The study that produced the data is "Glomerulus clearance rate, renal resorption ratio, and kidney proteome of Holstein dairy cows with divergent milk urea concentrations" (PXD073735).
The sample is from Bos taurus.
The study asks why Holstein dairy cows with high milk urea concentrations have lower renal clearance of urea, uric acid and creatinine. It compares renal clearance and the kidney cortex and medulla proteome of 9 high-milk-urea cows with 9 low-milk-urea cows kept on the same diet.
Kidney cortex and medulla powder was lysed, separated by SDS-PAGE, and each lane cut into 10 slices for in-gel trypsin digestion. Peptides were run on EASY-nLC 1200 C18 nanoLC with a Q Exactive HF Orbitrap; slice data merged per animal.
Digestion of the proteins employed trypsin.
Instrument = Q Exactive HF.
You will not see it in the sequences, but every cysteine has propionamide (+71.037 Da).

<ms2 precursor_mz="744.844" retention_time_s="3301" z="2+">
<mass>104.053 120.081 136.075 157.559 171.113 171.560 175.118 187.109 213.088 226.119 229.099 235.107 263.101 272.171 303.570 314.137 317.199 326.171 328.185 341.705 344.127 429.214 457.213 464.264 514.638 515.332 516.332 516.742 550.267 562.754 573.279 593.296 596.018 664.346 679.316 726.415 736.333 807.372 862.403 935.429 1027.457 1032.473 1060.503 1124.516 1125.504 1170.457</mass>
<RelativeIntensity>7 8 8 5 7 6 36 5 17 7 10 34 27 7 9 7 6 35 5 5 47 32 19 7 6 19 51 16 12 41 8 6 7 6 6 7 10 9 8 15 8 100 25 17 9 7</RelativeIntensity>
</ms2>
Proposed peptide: MPDLPGAAGEPYDR
Match confidence: 99%
PTMs: none
Molecular formula: C64H97N17O22S
Theoretical neutral mass: 1487.6715 Da
Matched intensity: 48%
Backbone bonds with an ion: 9 of 13
Measured neutral mass: 1487.673 Da
Annotation: [(175.12, "y1"), (550.27, "y4"), (679.32, "y5"), (736.33, "y6"), (807.37, "y7"), (935.43, "y9"), (1032.47, "y10"), (516.74, "y10++"), (573.28, "y11++"), (229.10, "b2"), (344.13, "b3"), (457.21, "b4"), (213.09, "int(PD)"), (226.12, "int(PGA)"), (326.17, "int(PDL)"), (104.05, "imm. M"), (136.08, "imm. Y")]